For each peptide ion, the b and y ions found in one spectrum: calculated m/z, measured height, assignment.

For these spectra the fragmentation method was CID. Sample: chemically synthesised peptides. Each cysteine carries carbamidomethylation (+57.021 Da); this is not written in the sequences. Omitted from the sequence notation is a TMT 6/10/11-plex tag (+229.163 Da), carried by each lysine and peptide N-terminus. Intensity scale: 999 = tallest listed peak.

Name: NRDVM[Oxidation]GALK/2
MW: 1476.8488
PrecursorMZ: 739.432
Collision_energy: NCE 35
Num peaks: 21
344.2131 40 b1
357.7084 10 b4++
376.2757 383 y1
459.7369 20 b6++
489.3598 202 y2
495.2554 30 b7++
500.3142 252 b2
551.7975 91 b8++
560.3969 101 y3
567.8287 91 y8++
615.3412 999 b3
617.4184 202 y4
714.4096 212 b4
764.4538 71 y5
861.4450 61 b5
863.5222 494 y6
918.4665 40 b6
978.5491 172 y7
989.5036 71 b7
1102.5876 262 b8
1134.6503 20 y8

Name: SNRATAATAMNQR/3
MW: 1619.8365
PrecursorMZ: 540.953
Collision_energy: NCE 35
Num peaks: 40
175.1190 150 y1
209.1139 20 y3++
274.6341 10 y4++
294.1768 300 b3++
303.1775 80 y2
310.1527 10 y5++
317.2022 120 b1
329.6953 70 b4++
360.6765 30 y6++
380.2192 150 b5++
396.1951 30 y7++
415.7377 160 b6++
417.2205 190 y3
431.2452 100 b2
431.7136 40 y8++
451.2563 250 b7++
482.2375 30 y9++
501.7801 559 b8++
517.7560 80 y10++
548.2609 300 y4
587.3463 50 b3
595.8066 70 y11++
602.8189 789 b10++
619.2980 509 y5
652.8281 90 y12++
658.3834 20 b4
659.8404 999 b11++
720.3458 549 y6
723.8697 979 b12++
759.4311 10 b5
791.3829 390 y7
830.4682 30 b6
862.4200 220 y8
901.5053 40 b7
963.4677 120 y9
1002.5530 30 b8
1034.5048 150 y10
1073.5901 60 b9
1204.6306 10 b10
1318.6735 20 b11

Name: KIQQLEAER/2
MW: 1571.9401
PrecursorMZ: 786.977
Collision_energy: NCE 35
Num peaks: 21
304.1616 12 y2
375.1987 451 y3
478.8183 244 b4++
493.7669 24 y8++
504.2412 85 y4
535.3604 231 b5++
587.4281 560 b1
599.8817 889 b6++
617.3253 146 y5
635.4002 719 b7++
699.9215 707 b8++
700.5121 682 b2
745.3839 231 y6
828.5707 207 b3
873.4424 256 y7
956.6293 219 b4
986.5266 548 y8
1069.7134 219 b5
1198.7560 999 b6
1269.7931 146 b7
1398.8357 779 b8

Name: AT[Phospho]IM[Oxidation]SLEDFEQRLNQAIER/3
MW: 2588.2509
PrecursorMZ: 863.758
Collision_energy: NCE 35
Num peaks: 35
301.2073 40 b1
304.1616 20 y2
417.2456 10 y3
482.2213 100 b2
488.2827 30 y4
500.2883 20 y8++
564.3176 500 y9++
595.3054 40 b3
616.3413 30 y5
628.8389 20 y10++
702.3731 909 y11++
730.3842 60 y6
742.3408 100 b4
759.8866 330 y12++
824.4079 50 y13++
829.3728 20 b5
873.9022 10 b12++
880.9500 70 y14++
924.4659 230 y15++
930.4442 20 b13++
942.4569 10 b6
987.4657 30 b14++
997.9836 220 y16++
999.5694 30 y8
1051.4950 20 b15++
1054.5256 999 y17++
1071.4995 70 b7
1087.0135 40 b16++
1127.6279 130 y9
1143.5555 10 b17++
1145.0327 30 y18++
1186.5264 160 b8
1208.0769 130 b18++
1403.7390 10 y11
1462.6375 30 b10

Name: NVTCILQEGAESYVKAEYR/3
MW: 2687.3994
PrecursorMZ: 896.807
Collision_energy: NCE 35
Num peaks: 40
338.1823 370 y2
344.2131 170 b1
443.2816 140 b2
448.2636 30 y5++
467.2249 40 y3
497.7978 40 y6++
538.2620 110 y4
544.3292 100 b3
579.3295 60 y7++
622.8455 420 y8++
687.3668 100 y9++
704.3599 340 b4
751.3961 649 y11++
815.9174 200 y12++
817.4440 519 b5
879.9467 90 y13++
930.5280 390 b6
936.4886 220 y14++
993.0307 120 y15++
994.5883 160 y6
1058.5865 240 b7
1073.0460 70 y16++
1076.0796 300 b15++
1111.5981 190 b16++
1123.5698 410 y17++
1157.6516 120 y7
1173.1041 220 y18++
1176.1195 999 b17++
1187.6292 250 b8
1244.6836 250 y8
1257.6511 190 b18++
1315.6877 60 b10
1373.7262 80 y9
1444.7633 130 y10
1501.7848 130 y11
1531.7623 20 b12
1630.8274 70 y12
1758.8860 30 y13
1793.8942 20 b14
1871.9701 20 y14

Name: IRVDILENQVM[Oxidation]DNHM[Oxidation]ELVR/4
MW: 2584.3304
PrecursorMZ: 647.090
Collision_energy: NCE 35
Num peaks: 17
357.2290 999 b4++
425.8655 111 y10+++
457.7293 333 y7++
470.3131 111 b6++
516.3140 111 y4
534.8344 222 b7++
591.8558 222 b8++
638.2947 222 y10++
655.8851 555 b9++
663.3494 111 y5
705.4193 222 b10++
733.6960 111 b16+++
771.3907 222 b17+++
804.4135 444 b18+++
836.4505 444 b12++
893.4720 111 b13++
936.9507 333 y15++

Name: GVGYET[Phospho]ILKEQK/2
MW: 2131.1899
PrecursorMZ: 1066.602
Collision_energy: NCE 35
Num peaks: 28
376.2757 180 y1
386.2601 60 b2
443.2816 70 b3
504.3343 170 y2
606.3448 110 b4
608.9051 70 y6++
633.3769 210 y3
699.4121 20 y7++
735.3875 350 b5
750.4174 20 b9++
763.9334 30 y8++
814.9387 120 b10++
845.4651 50 y9++
873.9758 240 y10++
878.9680 999 b11++
916.4015 50 b6
923.5100 90 y11++
990.6348 370 y4
1029.4856 30 b7
1103.7189 509 y5
1142.5696 120 b8
1216.8030 839 y6
1397.8169 60 y7
1499.8275 180 b9
1526.8595 20 y8
1628.8701 150 b10
1746.9443 60 y10
1756.9287 100 b11

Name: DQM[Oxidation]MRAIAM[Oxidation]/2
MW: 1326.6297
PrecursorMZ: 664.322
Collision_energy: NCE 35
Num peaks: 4
345.1971 500 b1
546.2806 250 b7++
581.7991 999 b8++
983.4471 250 y8

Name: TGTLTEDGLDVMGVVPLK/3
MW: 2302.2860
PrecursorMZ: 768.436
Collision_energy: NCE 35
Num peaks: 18
293.7099 20 y3++
343.2441 10 y4++
376.2757 40 y1
489.2870 20 b3
586.4125 999 y3
602.3711 30 b4
685.4810 250 y4
703.4188 20 b5
784.5494 30 y5
800.9445 10 y13++
832.4614 20 b6
841.5709 100 y6
947.4883 10 b7
972.6113 30 y7
1004.5098 10 b8
1117.5939 20 b9
1232.6207 30 b10
1331.6892 40 b11

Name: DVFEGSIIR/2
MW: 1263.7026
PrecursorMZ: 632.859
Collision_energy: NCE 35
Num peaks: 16
273.1739 80 y5++
288.2030 20 y2
345.1971 460 b1
401.2871 30 y3
444.2656 230 b2
488.3191 30 y4
545.3406 999 y5
591.3340 240 b3
674.3832 130 y6
720.3766 729 b4
777.3980 140 b5
821.4516 480 y7
864.4301 460 b6
920.5200 619 y8
977.5141 599 b7
1090.5981 390 b8